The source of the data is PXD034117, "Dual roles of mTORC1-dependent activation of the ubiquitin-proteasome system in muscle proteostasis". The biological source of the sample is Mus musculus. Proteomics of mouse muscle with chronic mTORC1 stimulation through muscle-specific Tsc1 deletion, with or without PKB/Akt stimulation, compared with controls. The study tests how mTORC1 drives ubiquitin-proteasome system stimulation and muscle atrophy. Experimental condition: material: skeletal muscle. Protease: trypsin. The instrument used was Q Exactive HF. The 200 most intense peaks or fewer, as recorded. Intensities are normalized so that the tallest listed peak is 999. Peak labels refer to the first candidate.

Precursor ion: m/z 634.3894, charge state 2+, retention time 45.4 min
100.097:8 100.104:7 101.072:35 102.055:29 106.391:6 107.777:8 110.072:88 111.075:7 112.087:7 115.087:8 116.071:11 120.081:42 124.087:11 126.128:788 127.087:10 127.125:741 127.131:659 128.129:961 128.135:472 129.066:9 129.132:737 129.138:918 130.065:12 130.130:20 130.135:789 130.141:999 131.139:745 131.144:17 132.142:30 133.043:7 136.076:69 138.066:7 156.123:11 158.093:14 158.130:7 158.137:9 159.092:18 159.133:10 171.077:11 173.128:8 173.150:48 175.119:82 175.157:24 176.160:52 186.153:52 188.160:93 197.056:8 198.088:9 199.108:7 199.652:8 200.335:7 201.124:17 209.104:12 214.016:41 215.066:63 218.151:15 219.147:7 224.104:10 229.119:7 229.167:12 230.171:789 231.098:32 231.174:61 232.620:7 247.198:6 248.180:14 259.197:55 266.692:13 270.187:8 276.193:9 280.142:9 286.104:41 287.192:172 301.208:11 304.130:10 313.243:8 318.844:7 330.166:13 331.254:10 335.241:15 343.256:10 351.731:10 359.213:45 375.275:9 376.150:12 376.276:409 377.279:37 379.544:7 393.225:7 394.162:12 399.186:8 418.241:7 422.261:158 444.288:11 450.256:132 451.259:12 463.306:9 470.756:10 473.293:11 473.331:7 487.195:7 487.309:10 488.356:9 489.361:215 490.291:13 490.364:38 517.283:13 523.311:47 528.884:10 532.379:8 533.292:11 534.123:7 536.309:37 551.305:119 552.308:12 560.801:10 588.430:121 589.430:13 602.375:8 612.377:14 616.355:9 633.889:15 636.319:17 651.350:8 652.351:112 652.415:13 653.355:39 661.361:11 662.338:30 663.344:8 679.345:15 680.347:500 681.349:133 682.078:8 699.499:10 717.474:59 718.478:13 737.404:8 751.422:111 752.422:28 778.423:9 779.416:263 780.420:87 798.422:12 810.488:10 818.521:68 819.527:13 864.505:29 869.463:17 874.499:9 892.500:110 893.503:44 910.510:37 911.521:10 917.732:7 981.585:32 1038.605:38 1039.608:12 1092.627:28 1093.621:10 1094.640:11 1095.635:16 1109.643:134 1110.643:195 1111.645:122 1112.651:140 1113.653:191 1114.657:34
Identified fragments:
y1 376.28
y2 489.36
y3 588.43
y4 717.47
y5 818.52
y6 981.59
b1 287.19
b2 450.26
b3 551.31
b4 680.35
b5 779.42
b6 892.50
b3-H2O 533.29
b4-H2O 662.34
a1 259.20
a2 422.26
a3 523.31
a4 652.35
a5 751.42
a6 864.51
int EV-CO 201.12
int EV 229.12
int TE 231.10
int TEV 330.17
int YTE-H2O 376.15
int YTE 394.16
imm. E 102.06
imm. Y 136.08
tag ion 230.17
tag reporter 126.13
tag reporter 127.13
tag reporter 127.13
tag reporter 128.13
tag reporter 128.14
tag reporter 129.13
tag reporter 129.14
tag reporter 130.13
tag reporter 130.14
tag reporter 130.14
tag reporter 131.14
tag reporter 131.14
tag reporter 13C 132.14
tag ion 13C 231.17
y1 13C 377.28
b2 13C 451.26
y2 13C 490.36
b3 13C 552.31
y3 13C 589.43
a4 13C 653.36
b4-H2O 13C 663.34
b4 13C 681.35
y4 13C 718.48
a5 13C 752.42
b5 13C 780.42
y5 13C 819.53
b6 13C 893.50
Putative IDs:
- (+229.16)-GYTEVLK(+229.16) (prob. 99%)
Matched intensity: 83% | Precursor neutral mass: 1266.764 Da